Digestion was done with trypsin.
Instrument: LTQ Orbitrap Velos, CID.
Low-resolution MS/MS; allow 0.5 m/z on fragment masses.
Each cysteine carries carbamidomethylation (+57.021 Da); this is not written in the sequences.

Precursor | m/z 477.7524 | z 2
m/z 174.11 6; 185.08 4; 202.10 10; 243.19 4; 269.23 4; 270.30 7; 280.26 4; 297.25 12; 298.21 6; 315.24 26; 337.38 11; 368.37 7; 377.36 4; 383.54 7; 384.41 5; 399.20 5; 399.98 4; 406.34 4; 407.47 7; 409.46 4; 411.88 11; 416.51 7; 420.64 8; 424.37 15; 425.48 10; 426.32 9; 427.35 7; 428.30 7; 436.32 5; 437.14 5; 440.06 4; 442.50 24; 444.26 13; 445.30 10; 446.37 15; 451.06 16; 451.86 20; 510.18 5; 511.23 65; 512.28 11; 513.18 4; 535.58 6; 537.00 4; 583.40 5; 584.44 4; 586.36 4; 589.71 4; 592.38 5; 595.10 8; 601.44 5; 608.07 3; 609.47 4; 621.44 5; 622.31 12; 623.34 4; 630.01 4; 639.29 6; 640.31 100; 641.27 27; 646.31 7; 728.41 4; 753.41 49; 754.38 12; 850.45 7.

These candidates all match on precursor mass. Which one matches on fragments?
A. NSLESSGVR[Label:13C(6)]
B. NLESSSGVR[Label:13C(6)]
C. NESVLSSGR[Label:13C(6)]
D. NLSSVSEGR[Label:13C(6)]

Candidate A: NSLESSGVR[Label:13C(6)].

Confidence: 99%
Ions assigned:
a2	174.11
b2-NH3	185.08
b2	202.10
y2	280.26
b3-H2O	297.25
b3	315.24
y3	337.38
y4-H2O	406.34
y8-H2O^2	411.88
y4	424.37
b4	444.26
y5	511.23
y5+i	512.28
y6-H2O	622.31
y6	640.31
y6+i	641.27
y7	753.41
y7+i	754.38